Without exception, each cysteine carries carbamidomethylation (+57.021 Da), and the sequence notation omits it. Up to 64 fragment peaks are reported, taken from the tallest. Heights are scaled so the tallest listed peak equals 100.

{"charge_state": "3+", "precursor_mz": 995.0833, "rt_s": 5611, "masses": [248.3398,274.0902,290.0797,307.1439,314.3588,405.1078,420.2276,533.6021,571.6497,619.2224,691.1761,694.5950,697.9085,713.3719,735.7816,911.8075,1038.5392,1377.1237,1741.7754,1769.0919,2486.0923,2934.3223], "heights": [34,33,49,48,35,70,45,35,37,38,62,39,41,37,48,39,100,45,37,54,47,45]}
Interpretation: CEDCGSLLSEGDNQGCYPLDGHVLCK (about even, 60%) or something unlisted (about even, 40%)
Observed mass: 2982.228 Da
Marked peaks:
290.0797	b2
307.1439	y2
405.1078	b3
420.2276	y3
691.1761	b6-18
713.3719	y6
1038.5392	y9

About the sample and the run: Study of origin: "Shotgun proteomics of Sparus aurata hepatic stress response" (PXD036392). The sample material stems from Sparus aurata. Protein cleavage by trypsin. Spectrometer: Q Exactive.